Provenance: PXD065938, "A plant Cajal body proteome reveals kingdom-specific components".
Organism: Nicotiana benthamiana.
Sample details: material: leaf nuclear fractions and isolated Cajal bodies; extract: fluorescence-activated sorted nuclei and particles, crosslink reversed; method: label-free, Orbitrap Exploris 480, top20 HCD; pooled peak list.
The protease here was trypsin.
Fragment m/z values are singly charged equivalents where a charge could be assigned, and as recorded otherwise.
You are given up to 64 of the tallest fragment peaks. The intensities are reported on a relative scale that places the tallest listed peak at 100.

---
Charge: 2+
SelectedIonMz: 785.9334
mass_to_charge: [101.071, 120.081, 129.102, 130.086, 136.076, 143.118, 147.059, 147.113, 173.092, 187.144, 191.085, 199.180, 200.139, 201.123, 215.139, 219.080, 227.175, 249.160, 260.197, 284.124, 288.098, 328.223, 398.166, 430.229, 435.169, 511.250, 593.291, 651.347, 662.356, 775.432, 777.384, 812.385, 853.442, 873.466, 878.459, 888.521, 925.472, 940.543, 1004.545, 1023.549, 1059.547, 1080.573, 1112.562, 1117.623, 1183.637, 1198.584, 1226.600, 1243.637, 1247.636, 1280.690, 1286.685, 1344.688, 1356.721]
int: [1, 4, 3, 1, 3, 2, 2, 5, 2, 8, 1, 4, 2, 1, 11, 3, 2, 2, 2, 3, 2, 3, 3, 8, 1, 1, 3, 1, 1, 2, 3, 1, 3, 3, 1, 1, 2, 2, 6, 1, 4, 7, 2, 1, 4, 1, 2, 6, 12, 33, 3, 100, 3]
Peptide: LLPPM[Oxidation]DLIELC[Carbamidomethyl]LK (70%); alternatively another sequence or form (30%)
Assigned peaks:
129.102,y1-H2O
130.086,y1-NH3
147.113,y1
199.180,a2
227.175,b2
260.197,y2
662.356,y5
775.432,y6
888.521,y7
1183.637,y10-CH4SO
1247.636,y10
1280.690,y11-CH4SO
1344.688,y11